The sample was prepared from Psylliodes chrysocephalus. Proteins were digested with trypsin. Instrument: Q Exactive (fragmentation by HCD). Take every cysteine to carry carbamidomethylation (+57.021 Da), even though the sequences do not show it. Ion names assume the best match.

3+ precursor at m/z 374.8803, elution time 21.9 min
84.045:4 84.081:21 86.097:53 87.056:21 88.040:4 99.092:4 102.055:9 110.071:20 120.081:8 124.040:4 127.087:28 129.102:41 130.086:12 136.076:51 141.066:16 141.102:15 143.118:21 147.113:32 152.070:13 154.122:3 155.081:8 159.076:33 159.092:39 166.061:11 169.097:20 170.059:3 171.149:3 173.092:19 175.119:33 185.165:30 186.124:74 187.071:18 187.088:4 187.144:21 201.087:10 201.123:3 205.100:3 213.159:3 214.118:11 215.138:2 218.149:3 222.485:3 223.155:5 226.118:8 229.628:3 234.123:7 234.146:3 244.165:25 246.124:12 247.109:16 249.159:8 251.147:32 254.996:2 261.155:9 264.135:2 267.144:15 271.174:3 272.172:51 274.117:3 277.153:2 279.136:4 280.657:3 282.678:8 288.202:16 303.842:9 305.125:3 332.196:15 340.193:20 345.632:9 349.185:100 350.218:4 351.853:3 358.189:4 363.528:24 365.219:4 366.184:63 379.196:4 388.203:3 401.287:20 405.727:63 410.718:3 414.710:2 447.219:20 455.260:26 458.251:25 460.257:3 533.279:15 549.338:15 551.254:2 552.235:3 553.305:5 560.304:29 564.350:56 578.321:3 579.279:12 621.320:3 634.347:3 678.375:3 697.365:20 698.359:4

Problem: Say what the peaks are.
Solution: y1+ +K at 147.113 | y2+ +N at 261.155 | y3+ +A at 332.196 | y4+ +D at 447.219 | y5+ +L at 560.304 | y5++ at 280.657 | y6+ +H at 697.365 | y6++ at 349.185 | y7++ +I at 405.727 | y8++ +V at 455.260 | y8+++ at 303.842 | b2+ +NV at 214.118 | y1-H2O+ at 129.102 | y1-NH3+ at 130.086 | a1+ at 87.056 | a2+ at 186.124 | internal VIH at 350.218 | imm K-NH3 at 84.081 | imm L/I at 86.097 | imm D at 88.040 | imm H at 110.071

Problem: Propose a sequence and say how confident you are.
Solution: {"NVVIHLDANK": "very strong, 99%"}